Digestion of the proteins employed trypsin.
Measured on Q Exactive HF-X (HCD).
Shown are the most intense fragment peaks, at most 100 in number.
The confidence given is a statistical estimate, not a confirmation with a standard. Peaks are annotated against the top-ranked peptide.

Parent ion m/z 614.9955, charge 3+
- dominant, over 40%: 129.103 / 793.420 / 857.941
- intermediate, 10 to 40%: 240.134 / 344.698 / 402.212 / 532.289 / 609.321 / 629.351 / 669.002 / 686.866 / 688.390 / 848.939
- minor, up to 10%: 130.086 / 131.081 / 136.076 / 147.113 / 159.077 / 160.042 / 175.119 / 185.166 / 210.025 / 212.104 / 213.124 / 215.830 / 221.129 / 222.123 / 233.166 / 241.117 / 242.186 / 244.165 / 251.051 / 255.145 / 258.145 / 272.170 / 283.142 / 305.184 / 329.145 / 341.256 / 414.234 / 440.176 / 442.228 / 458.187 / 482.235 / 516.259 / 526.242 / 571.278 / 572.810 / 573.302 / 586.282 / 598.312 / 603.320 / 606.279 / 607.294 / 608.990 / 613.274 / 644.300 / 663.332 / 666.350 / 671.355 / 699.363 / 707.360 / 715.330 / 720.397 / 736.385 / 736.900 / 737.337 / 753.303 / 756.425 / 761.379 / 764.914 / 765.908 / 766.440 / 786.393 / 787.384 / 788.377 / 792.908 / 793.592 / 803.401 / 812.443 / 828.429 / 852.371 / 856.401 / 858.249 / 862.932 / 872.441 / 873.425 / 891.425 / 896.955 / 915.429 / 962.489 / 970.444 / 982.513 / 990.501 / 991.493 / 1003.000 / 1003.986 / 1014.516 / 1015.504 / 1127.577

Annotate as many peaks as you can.
ion	m/z
immonium Y	136.076
y1	175.119
b2-H2O	240.134
b2-NH3	241.117
y2-NH3	255.145
b2	258.145
y2	272.170
int(GGVD)	329.145
y5^2+	344.698
y6^2+	402.212
y4	532.289
y9^2+	572.810
b6	586.282
precursor-H2O^3+	608.990
precursor-NH3^3+	609.321
y10^2+	629.351
y5-NH3	671.355
y11^2+	686.866
y5	688.390
b7	699.363
y13^2+	764.914
y14^2+	793.420
b8	812.443
y15-H2O^2+	848.939
y15^2+	857.941
y7-NH3	915.429
y9-NH3	1127.577

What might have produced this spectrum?
  KEGGVDIIVEDRPYPR: 99%